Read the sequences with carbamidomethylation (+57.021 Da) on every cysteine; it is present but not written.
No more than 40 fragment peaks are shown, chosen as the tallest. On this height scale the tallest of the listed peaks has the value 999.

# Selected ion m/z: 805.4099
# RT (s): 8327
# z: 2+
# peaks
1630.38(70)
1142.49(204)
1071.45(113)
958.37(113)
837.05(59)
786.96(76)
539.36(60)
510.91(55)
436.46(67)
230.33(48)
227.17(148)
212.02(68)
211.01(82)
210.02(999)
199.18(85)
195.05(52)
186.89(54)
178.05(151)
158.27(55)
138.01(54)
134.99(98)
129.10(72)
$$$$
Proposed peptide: LLLQALECFSEMR
Reliability: 0.90
Also possible: none found
Modified residues: only the fixed ones; Elemental formula: C70H116N18O21S2; Cleavages seen: 4 of 12; Order not shown by the fragments: L3-Q4, E7-R13
Peaks accounted for: a2 (199.18); b2 (227.17); b5 (539.36); y7 (958.37); y8 (1071.45); y9 (1142.49)

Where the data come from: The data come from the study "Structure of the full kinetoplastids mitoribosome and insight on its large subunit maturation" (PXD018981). The study's record names Leishmania tarentolae and Trypanosoma cruzi cruzi. Enzyme: trypsin. MS/MS acquired on Q Exactive.